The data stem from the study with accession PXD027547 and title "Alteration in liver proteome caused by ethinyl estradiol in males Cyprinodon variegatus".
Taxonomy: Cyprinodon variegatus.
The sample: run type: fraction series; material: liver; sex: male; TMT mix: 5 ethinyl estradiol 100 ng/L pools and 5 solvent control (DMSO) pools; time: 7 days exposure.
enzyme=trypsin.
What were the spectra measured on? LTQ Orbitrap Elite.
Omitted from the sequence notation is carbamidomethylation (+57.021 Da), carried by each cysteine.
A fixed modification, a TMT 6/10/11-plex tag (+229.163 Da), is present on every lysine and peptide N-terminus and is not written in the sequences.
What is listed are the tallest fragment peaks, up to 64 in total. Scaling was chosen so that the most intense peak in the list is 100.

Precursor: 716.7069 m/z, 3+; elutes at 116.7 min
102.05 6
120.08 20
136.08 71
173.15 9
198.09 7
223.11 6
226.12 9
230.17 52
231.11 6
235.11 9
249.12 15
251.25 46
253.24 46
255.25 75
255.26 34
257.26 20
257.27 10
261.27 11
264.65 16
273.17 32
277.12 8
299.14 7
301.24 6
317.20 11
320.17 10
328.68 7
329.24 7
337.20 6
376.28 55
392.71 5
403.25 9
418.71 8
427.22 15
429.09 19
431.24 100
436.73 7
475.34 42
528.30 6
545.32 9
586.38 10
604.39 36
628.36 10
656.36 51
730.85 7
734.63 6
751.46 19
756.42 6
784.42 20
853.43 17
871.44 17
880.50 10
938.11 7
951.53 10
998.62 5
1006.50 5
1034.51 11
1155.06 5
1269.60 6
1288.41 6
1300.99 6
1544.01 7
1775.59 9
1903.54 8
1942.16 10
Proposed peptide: SNPQQSYYAEFEVK
ID confidence: 0.99
PTMs: only the fixed ones | Elemental formula: C92[13C]8H148N20[15N]2O30 | Monoisotopic mass: 2147.0941 Da | Error: +2.2 ppm | Share of listed intensity explained: 55% | Backbone bonds with an ion: 13 of 13 | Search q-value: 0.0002 | Observed mass: 2147.099 Da
Peak labels: 102.05 [imm. E]; 120.08 [imm. F]; 136.08 [imm. Y]; 226.12 [int(PQ)]; 230.17 [cleaved tag]; 235.11 [int(YA)]; 249.12 [int(EF-CO)]; 277.12 [int(EF)]; 317.20 [b1+]; 376.28 [y1+]; 403.25 [a2+]; 431.24 [b2+]; 475.34 [y2+]; 528.30 [b3+]; 586.38 [y3-H2O+]; 604.39 [y3+]; 628.36 [a4+]; 656.36 [b4+]; 751.46 [y4+]; 756.42 [a5+]; 784.42 [b5+]; 853.43 [b6-H2O+]; 871.44 [b6+]; 880.50 [y5+]; 951.53 [y6+]; 1034.51 [b7+]